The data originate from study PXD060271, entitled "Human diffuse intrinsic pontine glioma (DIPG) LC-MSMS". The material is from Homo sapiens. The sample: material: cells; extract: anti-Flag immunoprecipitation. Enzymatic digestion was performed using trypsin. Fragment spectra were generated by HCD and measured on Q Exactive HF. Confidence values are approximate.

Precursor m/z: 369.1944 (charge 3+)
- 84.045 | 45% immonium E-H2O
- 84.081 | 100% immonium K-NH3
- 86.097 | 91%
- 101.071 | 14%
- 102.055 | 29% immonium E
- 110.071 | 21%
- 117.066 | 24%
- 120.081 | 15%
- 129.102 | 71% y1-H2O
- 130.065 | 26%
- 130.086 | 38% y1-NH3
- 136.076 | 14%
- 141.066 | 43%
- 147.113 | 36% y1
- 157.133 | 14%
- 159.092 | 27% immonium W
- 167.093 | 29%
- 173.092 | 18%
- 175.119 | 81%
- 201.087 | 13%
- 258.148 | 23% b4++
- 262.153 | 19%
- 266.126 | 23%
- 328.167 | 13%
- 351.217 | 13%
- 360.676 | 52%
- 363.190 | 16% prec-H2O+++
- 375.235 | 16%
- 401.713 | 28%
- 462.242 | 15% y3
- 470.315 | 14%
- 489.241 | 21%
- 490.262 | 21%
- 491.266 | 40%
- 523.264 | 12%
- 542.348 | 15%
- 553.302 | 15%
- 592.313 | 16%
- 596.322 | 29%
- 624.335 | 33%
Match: TRKEEWEK 90%
Formula: C48H76N14O16 | Calculated mass: 1104.5564 Da | Mass error: +4.5 ppm | Matched intensity: 34% | Cleavages seen: 3 of 7 | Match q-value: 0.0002 | Protein's organism: Homo sapiens | Measured neutral mass: 1104.561 Da | Order not fixed by the main ion series: T1-E4, W6-E7